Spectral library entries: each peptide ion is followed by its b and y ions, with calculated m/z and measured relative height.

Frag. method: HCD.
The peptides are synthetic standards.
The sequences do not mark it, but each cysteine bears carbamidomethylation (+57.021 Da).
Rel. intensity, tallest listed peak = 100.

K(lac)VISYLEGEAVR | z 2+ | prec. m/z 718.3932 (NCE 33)
175.1190/14 = y1
274.1874/1 = y2
300.1918/40 = b2
345.2245/5 = y3
413.2758/13 = b3
474.2671/1 = y4
500.3079/2 = b4
531.2885/17 = y5
546.2846/1 = b9++
568.8010/1 = y10++
660.3311/14 = y6
663.3712/1 = b5
773.4152/24 = y7
936.4785/22 = y8
1023.5106/75 = y9
1136.5946/100 = y10
1235.6631/12 = y11

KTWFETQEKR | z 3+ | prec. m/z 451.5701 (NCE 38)
175.1190/74 = y1
230.1499/7 = b2
303.2139/67 = y2
331.1850/9 = y5++
416.2292/6 = b3
432.2565/41 = y3
469.2405/9 = y7++
560.3151/41 = y4
563.2977/9 = b4
661.3628/81 = y5
692.3402/6 = b5
790.4053/65 = y6
921.4465/6 = b7
937.4738/100 = y7
1123.5531/4 = y8

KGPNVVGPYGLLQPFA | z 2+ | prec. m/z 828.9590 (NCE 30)
237.1234/28 = y2
334.1761/100 = y3
456.7505/1 = b9++
462.2347/4 = y4
485.2613/6 = b10++
496.2878/4 = b5
541.8033/4 = b11++
595.3562/11 = b6
598.3453/2 = b12++
652.3777/4 = b7
710.9010/2 = b14++
912.4938/4 = b9
969.5153/14 = b10
1082.5994/20 = b11
1195.6833/18 = b12
1323.7419/48 = b13

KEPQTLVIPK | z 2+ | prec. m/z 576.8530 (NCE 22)
147.1128/1 = y1
244.1656/82 = y2
258.1448/17 = b2
357.2496/10 = y3
398.7318/1 = b7++
448.2842/58 = y8++
455.2738/2 = b8++
456.3181/3 = y4
483.2562/1 = b4
503.8002/3 = b9++
512.8055/9 = y9++
569.4021/2 = y5
670.4498/4 = y6
697.3879/2 = b6
796.4564/9 = b7
798.5084/2 = y7
895.5612/100 = y8
909.5404/58 = b8
1024.6038/20 = y9

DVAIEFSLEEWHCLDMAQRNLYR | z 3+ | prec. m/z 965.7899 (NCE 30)
175.1190/12 = y1
215.1026/63 = b2
286.1397/100 = b3
399.2238/14 = b4
526.2769/13 = y8++
528.2664/5 = b5
720.3477/6 = y11++
788.8772/13 = y12++
881.9169/21 = y13++
946.4382/25 = y14++
1010.9595/29 = y15++
1051.5465/15 = y8
1067.5015/24 = y16++
1111.0175/61 = y17++
1184.5518/65 = y18++
1249.0730/89 = y19++
1305.6150/24 = y20++
1341.1335/15 = y21++

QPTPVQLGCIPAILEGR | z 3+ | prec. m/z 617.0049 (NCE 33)
175.1190/26 = y1
181.0951/6 = y3++
226.1186/6 = b2
232.1404/12 = y2
294.1792/4 = y5++
361.1830/9 = y3
378.2242/20 = y7++
474.2671/13 = y4
587.3511/14 = y5
651.3461/9 = b6
658.3882/14 = y6
755.4410/100 = y7
821.4516/9 = b8
868.5251/5 = y8
981.4822/12 = b9
1028.5558/4 = y9
1094.5663/5 = b10

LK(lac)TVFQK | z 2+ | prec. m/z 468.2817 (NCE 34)
147.1128/54 = y1
275.1714/30 = y2
314.2074/44 = b2
411.7396/4 = y6++
415.2551/21 = b3
422.2398/85 = y3
514.3235/5 = b4
521.3082/21 = y4
622.3559/100 = y5
661.3920/1 = b5
822.4720/55 = y6

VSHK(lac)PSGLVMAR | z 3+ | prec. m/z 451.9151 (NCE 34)
175.1190/51 = y1
187.1077/4 = b2
238.6361/3 = y4++
246.1561/25 = y2
262.6450/1 = b4++
311.1714/3 = b5++
324.1666/13 = b3
367.2049/1 = y7++
377.1966/94 = y3
476.2650/100 = y4
524.2827/44 = b4
589.3490/15 = y5
646.3705/24 = y6
733.4025/11 = y7
765.3890/23 = b7
830.4553/17 = y8
878.4730/13 = b8
1030.5714/4 = y9